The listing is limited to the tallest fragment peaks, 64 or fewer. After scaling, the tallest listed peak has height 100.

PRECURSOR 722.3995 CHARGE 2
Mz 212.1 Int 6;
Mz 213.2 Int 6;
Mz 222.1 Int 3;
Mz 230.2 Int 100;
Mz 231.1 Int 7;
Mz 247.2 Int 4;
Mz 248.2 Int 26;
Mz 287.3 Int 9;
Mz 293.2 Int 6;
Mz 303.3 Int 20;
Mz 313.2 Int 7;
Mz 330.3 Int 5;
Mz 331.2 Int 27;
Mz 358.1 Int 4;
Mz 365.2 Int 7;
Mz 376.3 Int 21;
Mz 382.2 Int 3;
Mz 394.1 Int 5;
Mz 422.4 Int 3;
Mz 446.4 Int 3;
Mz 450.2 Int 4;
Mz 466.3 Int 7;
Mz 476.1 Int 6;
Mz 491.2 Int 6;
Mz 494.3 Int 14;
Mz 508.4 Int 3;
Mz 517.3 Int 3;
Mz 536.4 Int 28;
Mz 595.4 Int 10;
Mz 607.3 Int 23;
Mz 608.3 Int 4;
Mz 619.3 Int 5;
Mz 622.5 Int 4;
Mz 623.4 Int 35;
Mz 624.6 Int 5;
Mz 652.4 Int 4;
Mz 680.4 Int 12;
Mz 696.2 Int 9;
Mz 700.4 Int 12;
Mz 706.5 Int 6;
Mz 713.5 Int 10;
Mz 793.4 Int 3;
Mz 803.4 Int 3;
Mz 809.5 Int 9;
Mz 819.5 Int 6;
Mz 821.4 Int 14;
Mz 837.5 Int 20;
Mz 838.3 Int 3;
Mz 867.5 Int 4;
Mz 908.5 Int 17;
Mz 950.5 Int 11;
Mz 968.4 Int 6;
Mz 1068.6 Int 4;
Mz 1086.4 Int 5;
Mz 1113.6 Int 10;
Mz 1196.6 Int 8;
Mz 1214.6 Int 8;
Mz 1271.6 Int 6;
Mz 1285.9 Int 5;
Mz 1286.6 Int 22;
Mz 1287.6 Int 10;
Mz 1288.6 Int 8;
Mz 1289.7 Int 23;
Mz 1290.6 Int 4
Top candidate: (tmt)-TYETLAC(cam)K(tmt)
Probability correct: 0.99
Modified residues: a TMT 6/10/11-plex tag on the N-terminus, carbamidomethylation on C7 and a TMT 6/10/11-plex tag on K8 | Calculated monoisotopic mass: 1442.7845 Da | Error: -0.0 ppm | Matched intensity: 44% | Bond coverage: 6 of 7 | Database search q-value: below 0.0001 | Protein: Alpha-1B-glycoprotein (A1bg, Q19LI2) | Position in protein: 239-246 | Organism: Mus musculus | Measured neutral mass: 1442.784 Da
Annotated peaks:
623.4,b3
536.4,y2
331.2,b1
607.3,y3
376.3,y1
837.5,b5
303.3,a1
908.5,b6
494.3,b2
821.4,y5
950.5,y6
595.4,a3
713.5,precursor-H2O 2+
1113.6,y7
809.5,a5
466.3,a2
819.5,b5-H2O
706.5,b4-H2O
1068.6,b7
608.3,y3 iso1
838.3,b5 iso1
803.4,y5-H2O

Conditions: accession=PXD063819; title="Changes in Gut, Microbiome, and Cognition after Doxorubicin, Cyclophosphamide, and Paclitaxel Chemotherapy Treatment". This sample is of Mus musculus origin. The sample was digested using trypsin. Which instrument? Orbitrap Eclipse. Fragments were measured at unit resolution, so match them within 0.5 m/z.